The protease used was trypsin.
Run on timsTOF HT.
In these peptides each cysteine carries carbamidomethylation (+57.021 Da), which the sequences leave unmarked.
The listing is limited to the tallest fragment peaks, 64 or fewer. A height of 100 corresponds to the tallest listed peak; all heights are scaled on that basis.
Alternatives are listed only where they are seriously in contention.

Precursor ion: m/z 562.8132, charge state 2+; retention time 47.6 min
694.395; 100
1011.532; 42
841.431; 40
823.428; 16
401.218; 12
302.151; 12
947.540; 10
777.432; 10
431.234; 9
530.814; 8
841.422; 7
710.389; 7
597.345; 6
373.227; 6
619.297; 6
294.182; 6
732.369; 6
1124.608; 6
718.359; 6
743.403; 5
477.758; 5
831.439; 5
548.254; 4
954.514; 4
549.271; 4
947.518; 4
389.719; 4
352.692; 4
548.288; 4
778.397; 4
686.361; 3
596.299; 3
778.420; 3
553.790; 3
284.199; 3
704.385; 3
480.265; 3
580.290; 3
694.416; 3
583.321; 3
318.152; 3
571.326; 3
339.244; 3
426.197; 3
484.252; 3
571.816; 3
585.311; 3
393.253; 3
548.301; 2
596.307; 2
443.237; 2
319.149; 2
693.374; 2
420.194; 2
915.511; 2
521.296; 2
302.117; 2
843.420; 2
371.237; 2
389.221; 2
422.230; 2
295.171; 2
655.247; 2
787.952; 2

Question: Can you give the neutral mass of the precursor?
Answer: 1123.612 Da, obtained as 2 × (m/z − 1.00728).

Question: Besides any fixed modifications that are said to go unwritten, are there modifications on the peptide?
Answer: The answer is yes: oxidation on M4.

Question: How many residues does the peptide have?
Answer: Peptide length = 10 residues.

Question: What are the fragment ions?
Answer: [(294.18, "y2"), (393.25, "y3"), (597.35, "y5"), (694.40, "y6"), (841.43, "y7"), (954.51, "y8"), (477.76, "y8^2+"), (1011.53, "y9"), (284.20, "b3"), (431.23, "b4"), (585.31, "b6"), (732.37, "b7"), (831.44, "b8"), (777.43, "y7-CH4SO"), (947.54, "y9-CH4SO"), (704.39, "a7"), (530.81, "prec-CH4SO^2+"), (302.12, "internal-M[Oxidation]PG"), (302.15, "internal-PGF"), (318.15, "internal-GIM[Oxidation]"), (401.22, "internal-PGFV"), (548.29, "internal-PGFVF")]

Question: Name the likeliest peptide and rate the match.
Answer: {"IGIM[Oxidation]PGFVFK": "secure"}

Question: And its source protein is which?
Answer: Succinate--CoA ligase [ADP-forming] subunit alpha (sucD, A0A3M7LBH3), residues 135 to 144.

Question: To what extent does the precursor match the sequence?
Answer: Taking 562.8123 as the calculated m/z, the error equals +1.7 ppm.

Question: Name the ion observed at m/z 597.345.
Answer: m/z 597.345 is labelled y5, which refers to the last 5 residues (GFVFK), charge 1+.

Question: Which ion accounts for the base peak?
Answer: mz=694.395; ion=y6; description=the last 6 residues (PGFVFK), charge 1+